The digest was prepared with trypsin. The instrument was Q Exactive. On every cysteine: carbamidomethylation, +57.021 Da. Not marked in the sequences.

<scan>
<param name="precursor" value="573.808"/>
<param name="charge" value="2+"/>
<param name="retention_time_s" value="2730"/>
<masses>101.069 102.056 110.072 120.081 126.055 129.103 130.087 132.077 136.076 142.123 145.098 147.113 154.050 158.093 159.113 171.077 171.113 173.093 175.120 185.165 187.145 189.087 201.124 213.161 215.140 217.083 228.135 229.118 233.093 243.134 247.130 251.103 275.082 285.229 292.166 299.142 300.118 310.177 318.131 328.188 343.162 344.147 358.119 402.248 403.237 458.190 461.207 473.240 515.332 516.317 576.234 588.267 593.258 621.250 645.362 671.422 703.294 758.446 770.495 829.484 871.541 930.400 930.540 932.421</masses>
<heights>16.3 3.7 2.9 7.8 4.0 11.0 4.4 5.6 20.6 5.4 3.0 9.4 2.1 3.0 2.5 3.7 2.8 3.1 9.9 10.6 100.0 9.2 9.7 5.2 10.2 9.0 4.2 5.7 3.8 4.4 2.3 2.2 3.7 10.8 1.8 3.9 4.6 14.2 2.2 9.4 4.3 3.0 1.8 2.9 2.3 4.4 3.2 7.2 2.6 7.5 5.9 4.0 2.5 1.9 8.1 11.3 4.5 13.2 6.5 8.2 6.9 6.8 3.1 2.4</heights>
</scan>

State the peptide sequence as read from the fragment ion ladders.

Precursor: m/z 573.808; charge: 2+; neutral mass: 1145.601 Da.

y series, read from the C-terminus, beginning at water plus a proton (19.018):
y1 175.120: +156.102 = R
y3 403.237: +228.117 = a mass that would fit D + L/I, or E + V
y4 516.317: +113.080 = L/I
y5 645.362: +129.045 = E
y6 758.446: +113.084 = L/I
y7 829.484: +71.038 = A
y8 930.540: +101.056 = T
Remaining mass between the last y ion and MH+: 216.07 = a mass that would fit D + T, or E + S

Reading the b ions from the N-terminus, with a proton (1.007) as the start:
b2 217.083: +216.076 = a mass that would fit D + T, or E + S
b3 318.131: +101.048 = T

Result: <216.076>TALEL<228.117>R, incomplete where a mass is shown. L stands for leucine or isoleucine, which have the same mass.

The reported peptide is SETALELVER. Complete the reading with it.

SE accounts for the 216.076 gap (calc. 216.075).
VE accounts for the 228.117 gap (calc. 228.111).
Its calculated mass is 1145.593 Da, and the precursor gives 1145.601.

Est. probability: 0.99
Explained peaks: y1 at 175.120, y3 at 403.237, y4 at 516.317, y5 at 645.362, y6 at 758.446, y7 at 829.484, y8 at 930.540, b2 at 217.083, b3 at 318.131, y1-NH3 at 158.093, b3-H2O at 300.118, a2 at 189.087, imm. E at 102.056
Probable second peptide in the scan: NCTVGVIGLGR, 2+, precursor 573.31. Ions: b2 at 275.082, y4 at 402.248, y5 at 515.332, y7 at 671.422, y8 at 770.495, y9 at 871.541